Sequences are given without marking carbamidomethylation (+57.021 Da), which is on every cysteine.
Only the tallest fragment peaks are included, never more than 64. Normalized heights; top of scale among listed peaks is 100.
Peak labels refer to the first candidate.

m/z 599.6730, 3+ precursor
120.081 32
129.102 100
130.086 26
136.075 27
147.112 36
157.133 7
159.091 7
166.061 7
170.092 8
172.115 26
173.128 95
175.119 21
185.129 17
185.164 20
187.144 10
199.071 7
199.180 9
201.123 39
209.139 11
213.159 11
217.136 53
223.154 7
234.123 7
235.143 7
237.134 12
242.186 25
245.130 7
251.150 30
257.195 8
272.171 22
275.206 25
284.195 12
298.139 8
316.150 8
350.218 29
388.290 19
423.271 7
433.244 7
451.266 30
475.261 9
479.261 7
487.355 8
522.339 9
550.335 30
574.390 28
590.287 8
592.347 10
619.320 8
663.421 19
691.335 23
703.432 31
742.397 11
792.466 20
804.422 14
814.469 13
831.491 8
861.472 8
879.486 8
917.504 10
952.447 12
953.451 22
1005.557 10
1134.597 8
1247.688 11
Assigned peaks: y1 at 147.11; y2 at 275.21; y3 at 388.29; y4 at 487.36; y5 at 574.39; y6 at 703.43; y7 at 831.49; y9 at 1005.56; y10 at 1134.60; y11 at 1247.69; y13++ at 742.40; b2 at 201.12; b4 at 451.27; b5 at 550.34; b6 at 663.42; b7 at 792.47; b8 at 879.49; y1-H2O at 129.10; y1-NH3 at 130.09; y2-H2O at 257.20; y7-NH3 at 814.47; b8-H2O at 861.47; a2 at 173.13; a4 at 423.27; a5 at 522.34; internal VL-CO at 185.16; internal HV-CO at 209.14; internal VL at 213.16; internal LH-CO at 223.15; internal HV at 237.13; internal LK at 242.19; internal LH at 251.15; internal ESV-H2O at 298.14; internal ESV at 316.15; internal VLH at 350.22; internal HVLE at 479.26
Proposed sequence: TVLHVLESSQESVLKK
Match probability: 99%
Other candidates: -
Modifications: none | Calculated mass: 1796.0044 Da | Matched intensity: 66% | Backbone bonds with an ion: 14 of 15 | Protein: HORMA domain-containing protein 1 (Hormad1, Q9D5T7) | Protein positions: 367-382

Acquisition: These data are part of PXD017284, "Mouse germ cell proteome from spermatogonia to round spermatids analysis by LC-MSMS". Sample source (organism): Mus musculus. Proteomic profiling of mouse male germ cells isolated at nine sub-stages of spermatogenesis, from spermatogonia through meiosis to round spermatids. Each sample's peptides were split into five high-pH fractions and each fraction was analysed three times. The sample: material: male germ cells; fraction: fraction 4. Proteolysis: trypsin. Acquired on Q Exactive HF with HCD.